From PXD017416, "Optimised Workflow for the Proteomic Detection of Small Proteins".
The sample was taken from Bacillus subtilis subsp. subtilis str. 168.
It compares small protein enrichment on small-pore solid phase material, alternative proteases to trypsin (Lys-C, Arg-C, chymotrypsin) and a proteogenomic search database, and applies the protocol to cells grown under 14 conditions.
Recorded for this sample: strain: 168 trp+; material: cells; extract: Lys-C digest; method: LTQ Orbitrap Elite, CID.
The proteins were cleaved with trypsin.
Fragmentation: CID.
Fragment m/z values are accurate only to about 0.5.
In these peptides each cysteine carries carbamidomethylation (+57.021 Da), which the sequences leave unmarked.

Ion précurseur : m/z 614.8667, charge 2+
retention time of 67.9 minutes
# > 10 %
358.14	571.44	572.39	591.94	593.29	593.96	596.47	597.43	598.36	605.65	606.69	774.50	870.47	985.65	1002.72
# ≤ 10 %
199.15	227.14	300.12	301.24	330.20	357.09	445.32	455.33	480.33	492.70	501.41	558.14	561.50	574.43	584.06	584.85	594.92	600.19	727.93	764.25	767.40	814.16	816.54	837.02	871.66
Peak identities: y9 = 1002.72, y7 = 774.50, y9-NH3 = 985.65, y5 = 574.43, y4 = 445.32, b2 = 227.14, b7-NH3 = 767.40, a2 = 199.15, b4 = 455.33
Match: IIGK(+43.01)SLEANLK (85%); or something else (15%)
Modified residues: carbamylation on K4
Formula: C54H97N15O17
Calculated monoisotopic mass: 1227.7187 Da
Mass error: +0.1 ppm
Matched intensity: 18%
From protein: Isoleucine--tRNA ligase (ileS, Q45477)
Position in protein: 821-831
Protein's organism: Bacillus subtilis
Order not fixed by the main ion series: G3-K4, S5-L6, A8-K11